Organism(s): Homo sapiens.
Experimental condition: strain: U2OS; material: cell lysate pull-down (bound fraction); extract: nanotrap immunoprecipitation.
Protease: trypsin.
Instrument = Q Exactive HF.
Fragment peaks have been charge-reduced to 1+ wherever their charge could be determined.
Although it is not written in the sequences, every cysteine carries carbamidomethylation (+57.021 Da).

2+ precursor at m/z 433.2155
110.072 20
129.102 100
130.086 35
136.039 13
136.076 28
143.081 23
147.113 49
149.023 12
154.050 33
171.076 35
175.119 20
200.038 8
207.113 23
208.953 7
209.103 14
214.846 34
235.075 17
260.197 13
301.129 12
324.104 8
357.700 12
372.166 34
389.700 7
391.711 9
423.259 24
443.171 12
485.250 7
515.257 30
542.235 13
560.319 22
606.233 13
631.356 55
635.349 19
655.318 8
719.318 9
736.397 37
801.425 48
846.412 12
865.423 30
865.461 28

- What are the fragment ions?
  imm(H) 110.072; y1-H2O 129.102; y1-NH3 130.086; imm(Y) 136.076; y1 147.113; b2-CH4SO 171.076; b2 235.075; y2 260.197; y6-CH4SO 2+ 357.700; internal AHY 372.166; y6 2+ 389.700; y3 423.259; b4 443.171; internal AHYL 485.250; b5-CH4SO 542.235; y4 560.319; b5 606.233; y5 631.356; b6-CH4SO 655.318; b6 719.318; p 865.423

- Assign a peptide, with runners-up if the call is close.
  SM[Oxidation]AHYLK (confidence 0.99)

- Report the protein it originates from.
  DDB1- and CUL4-associated factor 12-like protein 1 (DCAF12L1, Q5VU92), residues 50 to 56.

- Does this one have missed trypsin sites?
  It has none.

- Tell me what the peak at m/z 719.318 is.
  The signal at m/z 719.318 corresponds to b6, namely the first 6 residues (SMAHYL), charge 1+.

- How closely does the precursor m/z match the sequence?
  Error +0.1 ppm vs. calculated m/z 433.2155.